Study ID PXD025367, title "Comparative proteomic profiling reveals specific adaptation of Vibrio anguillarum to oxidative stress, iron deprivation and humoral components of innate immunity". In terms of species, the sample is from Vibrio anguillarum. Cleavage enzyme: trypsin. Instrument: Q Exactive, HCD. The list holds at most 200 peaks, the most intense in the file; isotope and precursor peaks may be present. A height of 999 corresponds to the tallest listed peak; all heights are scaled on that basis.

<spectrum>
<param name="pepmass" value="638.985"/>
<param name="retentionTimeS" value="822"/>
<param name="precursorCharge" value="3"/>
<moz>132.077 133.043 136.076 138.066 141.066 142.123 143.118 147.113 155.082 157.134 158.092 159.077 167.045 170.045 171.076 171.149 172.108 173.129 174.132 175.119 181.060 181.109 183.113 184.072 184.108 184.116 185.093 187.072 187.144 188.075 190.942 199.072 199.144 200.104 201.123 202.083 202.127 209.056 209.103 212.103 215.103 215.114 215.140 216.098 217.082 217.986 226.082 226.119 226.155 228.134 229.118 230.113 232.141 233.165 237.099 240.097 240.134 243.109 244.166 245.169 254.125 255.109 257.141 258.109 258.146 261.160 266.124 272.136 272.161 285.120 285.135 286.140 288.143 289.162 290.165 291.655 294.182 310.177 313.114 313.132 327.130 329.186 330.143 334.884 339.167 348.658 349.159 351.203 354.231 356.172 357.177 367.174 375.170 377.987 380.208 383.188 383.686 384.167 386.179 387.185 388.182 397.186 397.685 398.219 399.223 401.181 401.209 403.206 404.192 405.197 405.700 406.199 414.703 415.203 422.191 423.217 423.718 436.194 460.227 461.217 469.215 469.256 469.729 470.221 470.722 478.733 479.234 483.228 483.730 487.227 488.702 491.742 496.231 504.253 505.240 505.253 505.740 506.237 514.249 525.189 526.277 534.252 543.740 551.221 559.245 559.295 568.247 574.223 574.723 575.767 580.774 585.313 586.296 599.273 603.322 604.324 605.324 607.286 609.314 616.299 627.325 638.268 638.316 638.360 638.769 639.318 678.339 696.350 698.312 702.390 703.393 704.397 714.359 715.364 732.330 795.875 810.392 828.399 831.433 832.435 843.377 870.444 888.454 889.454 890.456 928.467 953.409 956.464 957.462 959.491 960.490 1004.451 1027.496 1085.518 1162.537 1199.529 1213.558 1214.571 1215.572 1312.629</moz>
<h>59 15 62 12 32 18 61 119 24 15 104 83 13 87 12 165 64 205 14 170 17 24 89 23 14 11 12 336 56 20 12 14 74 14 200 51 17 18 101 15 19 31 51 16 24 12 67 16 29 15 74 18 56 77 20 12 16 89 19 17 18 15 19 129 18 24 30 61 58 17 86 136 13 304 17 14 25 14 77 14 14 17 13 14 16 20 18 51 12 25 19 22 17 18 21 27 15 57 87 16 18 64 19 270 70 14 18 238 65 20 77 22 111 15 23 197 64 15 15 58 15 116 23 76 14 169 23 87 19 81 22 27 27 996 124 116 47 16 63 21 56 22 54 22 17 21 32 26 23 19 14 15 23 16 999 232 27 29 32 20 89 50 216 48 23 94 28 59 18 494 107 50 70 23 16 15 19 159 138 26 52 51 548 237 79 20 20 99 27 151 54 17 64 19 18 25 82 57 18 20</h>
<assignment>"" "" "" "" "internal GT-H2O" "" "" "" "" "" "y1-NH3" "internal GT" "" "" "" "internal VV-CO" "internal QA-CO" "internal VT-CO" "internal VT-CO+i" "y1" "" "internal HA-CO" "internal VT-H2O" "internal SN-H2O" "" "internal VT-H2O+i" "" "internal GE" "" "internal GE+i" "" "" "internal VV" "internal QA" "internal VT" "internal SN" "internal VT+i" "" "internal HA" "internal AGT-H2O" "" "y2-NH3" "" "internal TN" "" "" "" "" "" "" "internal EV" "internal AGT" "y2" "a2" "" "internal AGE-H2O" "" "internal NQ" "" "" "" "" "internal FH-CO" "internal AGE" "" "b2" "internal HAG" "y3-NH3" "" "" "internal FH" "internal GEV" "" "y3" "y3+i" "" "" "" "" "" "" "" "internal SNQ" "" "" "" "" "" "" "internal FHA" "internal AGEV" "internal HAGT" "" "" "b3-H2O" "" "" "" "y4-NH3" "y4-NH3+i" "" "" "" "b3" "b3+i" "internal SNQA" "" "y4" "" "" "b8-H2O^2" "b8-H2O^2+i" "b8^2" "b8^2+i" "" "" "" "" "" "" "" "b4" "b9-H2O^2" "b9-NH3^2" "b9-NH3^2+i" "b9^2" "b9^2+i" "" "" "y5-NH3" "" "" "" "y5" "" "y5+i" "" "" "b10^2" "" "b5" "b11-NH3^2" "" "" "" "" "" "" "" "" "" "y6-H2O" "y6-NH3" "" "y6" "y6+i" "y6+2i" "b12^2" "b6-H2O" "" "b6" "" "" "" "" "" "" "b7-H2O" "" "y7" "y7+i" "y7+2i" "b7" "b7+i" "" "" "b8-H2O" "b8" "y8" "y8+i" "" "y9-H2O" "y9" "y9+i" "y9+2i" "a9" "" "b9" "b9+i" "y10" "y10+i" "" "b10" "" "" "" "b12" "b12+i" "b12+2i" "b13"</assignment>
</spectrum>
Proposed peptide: IFHAGTSNQAGEVVTNGGR (99%)
Calculated monoisotopic mass: 1913.9344 Da | Intensity explained: 74% | Bond coverage: 17 of 18 | Protein's organism: Vibrio anguillarum